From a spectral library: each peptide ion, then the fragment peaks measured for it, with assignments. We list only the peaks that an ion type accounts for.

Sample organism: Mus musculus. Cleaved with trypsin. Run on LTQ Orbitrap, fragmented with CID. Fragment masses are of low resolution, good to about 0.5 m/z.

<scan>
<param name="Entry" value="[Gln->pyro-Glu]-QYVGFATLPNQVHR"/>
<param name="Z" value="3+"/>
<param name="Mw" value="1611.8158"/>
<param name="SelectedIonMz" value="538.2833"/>
<mz>312.33 375.88 411.32 432.27 483.01 518.52 620.58 653.40 670.19 750.50 863.56</mz>
<y>4 100 6 9 4 5 5 8 18 96 10</y>
<assignment>"y_2" "b_7²⁺" "y_3" "b_8²⁺ or y_7²⁺" "y_8²⁺" "y_9²⁺" "y_11²⁺" "y_5" "y_12²⁺" "y_6" "y_7 or b_8"</assignment>
</scan>
ID confidence: fairly high

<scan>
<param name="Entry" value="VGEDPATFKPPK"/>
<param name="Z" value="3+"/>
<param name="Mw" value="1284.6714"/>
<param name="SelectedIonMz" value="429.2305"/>
<mz>147.23 157.11 341.20 383.24 401.31 443.34 498.30 500.98 556.52 565.51 594.04</mz>
<y>2 3 9 2 8 17 2 11 11 38 100</y>
<assignment>"y_1" "b_2" "y_3" "b_4-H2O" "b_4" "y_8²⁺" "b_5" "y_9²⁺" "y_10-H2O²⁺" "y_10²⁺" "y_11²⁺"</assignment>
</scan>
ID confidence: high